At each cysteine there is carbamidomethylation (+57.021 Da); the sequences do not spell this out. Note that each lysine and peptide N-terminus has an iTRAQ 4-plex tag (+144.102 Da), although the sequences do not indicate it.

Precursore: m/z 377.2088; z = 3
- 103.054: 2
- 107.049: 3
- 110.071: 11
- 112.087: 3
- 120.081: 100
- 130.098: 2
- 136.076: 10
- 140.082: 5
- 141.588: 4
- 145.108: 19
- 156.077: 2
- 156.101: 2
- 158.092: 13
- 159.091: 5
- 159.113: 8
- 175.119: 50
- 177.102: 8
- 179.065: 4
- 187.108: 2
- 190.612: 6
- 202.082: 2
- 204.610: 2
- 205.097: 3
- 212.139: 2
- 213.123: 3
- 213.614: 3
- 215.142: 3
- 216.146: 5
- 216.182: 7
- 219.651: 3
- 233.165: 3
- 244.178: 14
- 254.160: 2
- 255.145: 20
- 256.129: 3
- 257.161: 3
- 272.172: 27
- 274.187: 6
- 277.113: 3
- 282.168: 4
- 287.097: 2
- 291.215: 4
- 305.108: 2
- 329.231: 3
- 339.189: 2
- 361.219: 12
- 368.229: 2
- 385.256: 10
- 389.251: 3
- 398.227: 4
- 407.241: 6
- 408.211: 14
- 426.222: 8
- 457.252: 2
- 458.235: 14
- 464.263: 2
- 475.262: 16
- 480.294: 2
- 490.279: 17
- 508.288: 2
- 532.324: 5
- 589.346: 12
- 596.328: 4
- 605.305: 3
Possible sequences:
1) VYTFNSVR (prob. 99%)
Monoisotopic mass: 1128.6049 Da; Precursor error: -0.3 ppm; Explained intensity: 59%; Backbone bonds with an ion: 7 of 7; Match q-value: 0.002; Order not fixed by the main ion series: none
Fragment ions: 120.081 -> imm F; 175.119 -> y1; 145.108 -> cleaved tag; 490.279 -> b3-H2O; 475.262 -> y4; 244.178 -> b1; 458.235 -> y4-NH3; 158.092 -> y1-NH3; 361.219 -> y3; 136.076 -> imm Y; 159.113 -> int(SV-CO); 216.182 -> a1; 274.187 -> y2; 407.241 -> b2; 605.305 -> y5-NH3; 257.161 -> y2-NH3; 112.087 -> imm R-NH3; 202.082 -> int(NS); 457.252 -> y4-H2O; 508.288 -> b3; 187.108 -> int(SV); 480.294 -> a3

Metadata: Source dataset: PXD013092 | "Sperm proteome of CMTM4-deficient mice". The sample is from Mus musculus. The sample: material: sperm; itraq mix: Cmtm4 knockout and wild type. Digestion of the proteins employed trypsin. Instrument for these spectra: Q Exactive.